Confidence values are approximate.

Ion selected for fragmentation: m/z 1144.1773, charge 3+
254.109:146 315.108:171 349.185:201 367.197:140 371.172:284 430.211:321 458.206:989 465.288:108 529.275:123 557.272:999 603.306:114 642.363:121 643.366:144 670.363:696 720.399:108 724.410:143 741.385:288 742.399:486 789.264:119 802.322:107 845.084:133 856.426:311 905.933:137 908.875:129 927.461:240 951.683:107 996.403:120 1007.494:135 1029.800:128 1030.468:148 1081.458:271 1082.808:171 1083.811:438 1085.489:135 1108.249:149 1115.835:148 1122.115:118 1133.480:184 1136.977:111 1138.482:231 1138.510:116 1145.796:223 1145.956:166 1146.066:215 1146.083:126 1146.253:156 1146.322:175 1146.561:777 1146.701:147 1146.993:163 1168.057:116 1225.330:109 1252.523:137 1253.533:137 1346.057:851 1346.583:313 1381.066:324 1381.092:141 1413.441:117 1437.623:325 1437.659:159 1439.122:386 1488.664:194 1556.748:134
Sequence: SPC(+57.02)IVLADADLDNAVEFAHHGVFYHQGQC(+57.02)C(+57.02), probability 0.85
Mass error: +3.9 ppm
Intensity explained: 38%
Backbone bonds with an ion: 9 of 29
From protein: Aldehyde dehydrogenase 1A1 (ALDH1A1, P00352)
Position in protein: 274-303
Observed mass: 3429.510 Da
Ion assignments: 371.172 is internal PC(+57.02)I, 430.211 is a4, 458.206 is b4, 557.272 is b5, 642.363 is a6, 670.363 is b6, 741.385 is b7, 789.264 is y6, 856.426 is b8, 927.461 is b9, 1082.808 is y28^3+, 1138.482 is y19^2+, 1138.510 is precursor-NH3^3+, 1252.523 is y21^2+, 1381.092 is y24^2+, 1437.623 is y25^2+, 1437.659 is b14-H2O

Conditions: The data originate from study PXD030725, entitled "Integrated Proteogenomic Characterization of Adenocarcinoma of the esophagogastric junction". Species of origin: Homo sapiens. Sample details: material: esophagogastric junction tissue. The proteins underwent trypsin digestion. The spectra were recorded on autoflex.